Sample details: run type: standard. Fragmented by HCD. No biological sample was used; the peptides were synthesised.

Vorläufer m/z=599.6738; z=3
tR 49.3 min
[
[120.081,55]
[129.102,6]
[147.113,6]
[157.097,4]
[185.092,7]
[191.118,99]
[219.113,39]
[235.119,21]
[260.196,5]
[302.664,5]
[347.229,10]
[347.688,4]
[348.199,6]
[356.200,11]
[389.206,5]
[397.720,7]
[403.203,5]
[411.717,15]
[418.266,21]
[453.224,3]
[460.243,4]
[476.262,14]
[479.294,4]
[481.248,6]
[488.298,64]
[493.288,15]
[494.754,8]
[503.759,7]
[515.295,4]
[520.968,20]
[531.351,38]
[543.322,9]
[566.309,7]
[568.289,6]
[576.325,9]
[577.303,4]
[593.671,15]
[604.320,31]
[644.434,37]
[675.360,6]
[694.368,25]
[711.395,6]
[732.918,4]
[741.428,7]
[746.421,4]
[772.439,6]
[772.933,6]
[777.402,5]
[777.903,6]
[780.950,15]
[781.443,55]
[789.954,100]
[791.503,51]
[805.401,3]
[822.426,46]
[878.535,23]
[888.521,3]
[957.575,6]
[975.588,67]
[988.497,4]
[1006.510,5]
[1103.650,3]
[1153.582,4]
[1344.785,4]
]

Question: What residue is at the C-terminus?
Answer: The residue is lysine (K).

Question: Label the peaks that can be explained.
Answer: y14++ = 789.954; a2 = 191.118; y9 = 975.588; y9++ = 488.298; imm. F = 120.081; y14-NH3++ = 781.443; y7 = 791.503; b7 = 822.426; b2 = 219.113; y5 = 531.351; y6 = 644.434; PHLQQ internal = 604.320; b6 = 694.368; y8 = 878.535; y4 = 418.266; PH internal = 235.119; b7++ = 411.717; prec-H2O+++ = 593.671; y14-H2O++ = 780.950; PHLQ internal = 476.262; y3 = 347.229; y10-H2O++ = 543.322; b9-H2O++ = 494.754; b9++ = 503.759; y13++ = 741.428; b5 = 566.309; PS internal = 185.092; y1 = 147.113; y9-H2O = 957.575; y1-H2O = 129.102; b10-H2O++ = 568.289; b7-NH3++ = 403.203; y2 = 260.196; b9 = 1006.510; b9-H2O = 988.497; y13-NH3++ = 732.918; b8++ = 460.243; y12 = 1344.785; PS-CO internal = 157.097; b10 = 1153.582; y9-H2O++ = 479.294; b6++ = 347.688; b7-NH3 = 805.401; y10 = 1103.650; b4 = 453.224

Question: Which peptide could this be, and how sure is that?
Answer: {"AFPHLQQPSFLLASLK": "very strong"}